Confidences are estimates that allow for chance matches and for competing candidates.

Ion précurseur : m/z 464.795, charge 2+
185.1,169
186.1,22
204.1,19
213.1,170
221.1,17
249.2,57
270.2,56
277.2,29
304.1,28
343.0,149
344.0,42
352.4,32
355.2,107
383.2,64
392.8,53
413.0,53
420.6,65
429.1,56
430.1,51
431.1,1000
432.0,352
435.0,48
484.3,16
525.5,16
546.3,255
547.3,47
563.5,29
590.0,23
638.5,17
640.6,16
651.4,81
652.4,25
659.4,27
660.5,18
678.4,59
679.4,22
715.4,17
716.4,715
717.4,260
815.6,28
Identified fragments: y2 (204.1), y5 (546.3), y6 (659.4), y7 (716.4), y8 (815.6), b2 (213.1), b3 (270.2), b4 (383.2), b5 (484.3), a2 (185.1), a4 (355.2), y5 13C (547.3), y7 13C (717.4)
Proposed peptide: LVGITIQGK
Match probability: 0.99
Formula: C42H77N11O12
Calculated mass: 927.5753 Da
Share of listed intensity explained: 45%
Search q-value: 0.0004
Residues whose order the peaks leave open: I6-Q7, G8-K9

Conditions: Source species: Populus tremula x Populus alba. Enzyme used for proteolysis: trypsin. Tandem mass spectra were obtained on LTQ Orbitrap Velos. Fragment tolerance: 0.5 m/z.